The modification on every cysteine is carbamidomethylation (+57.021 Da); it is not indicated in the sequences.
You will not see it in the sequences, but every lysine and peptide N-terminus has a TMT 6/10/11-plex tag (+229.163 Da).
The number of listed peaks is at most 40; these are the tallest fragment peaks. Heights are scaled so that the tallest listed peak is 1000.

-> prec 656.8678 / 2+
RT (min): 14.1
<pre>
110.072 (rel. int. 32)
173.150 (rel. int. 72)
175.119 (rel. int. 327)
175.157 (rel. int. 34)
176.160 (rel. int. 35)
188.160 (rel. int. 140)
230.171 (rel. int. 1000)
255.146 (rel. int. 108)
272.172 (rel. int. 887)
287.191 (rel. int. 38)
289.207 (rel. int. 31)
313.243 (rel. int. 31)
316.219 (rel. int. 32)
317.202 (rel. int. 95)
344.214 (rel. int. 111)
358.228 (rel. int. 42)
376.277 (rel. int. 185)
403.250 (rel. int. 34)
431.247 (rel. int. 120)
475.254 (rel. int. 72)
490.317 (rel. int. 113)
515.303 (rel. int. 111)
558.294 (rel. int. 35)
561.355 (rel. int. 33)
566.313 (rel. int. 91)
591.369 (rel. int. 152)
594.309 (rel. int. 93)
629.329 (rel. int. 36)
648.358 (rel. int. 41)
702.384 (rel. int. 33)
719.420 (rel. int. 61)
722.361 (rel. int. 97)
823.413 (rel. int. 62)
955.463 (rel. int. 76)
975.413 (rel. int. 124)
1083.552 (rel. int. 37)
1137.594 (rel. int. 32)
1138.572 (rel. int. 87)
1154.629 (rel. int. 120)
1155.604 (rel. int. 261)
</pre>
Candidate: SNYQTNK
Chance of being right: 99%
Runners-up: nothing close
Modifications: only the fixed ones | Formula: C51[13C]8H95N13[15N]2O18 | Theoretical neutral mass: 1311.7189 Da | Error: +1.7 ppm | Cleavages seen: 6 of 6 | Source protein: Cystatin-B (CSTB, P04080) | Position in protein: 83-89 | Peptide ends: one end was not made by the enzyme | Order taken from the database: none
Fragment ions:
mz,ion
230.171,intact tag
289.207,a1
317.202,b1
376.277,y1
403.250,a2
431.247,b2
490.317,y2
566.313,a3
591.369,y3
594.309,b3
648.358,prec-NH3²⁺
719.420,y4
722.361,b4
823.413,b5

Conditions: The origin of the sample is Homo sapiens. Sample details: run type: fraction series; material: synovial tissue; mixed groups: rheumatoid arthritis pools and osteoarthritis pools; extract: high pH reversed-phase peptide fraction. The peptides come from proteins digested with trypsin. Data were collected with HCD fragmentation on Q Exactive.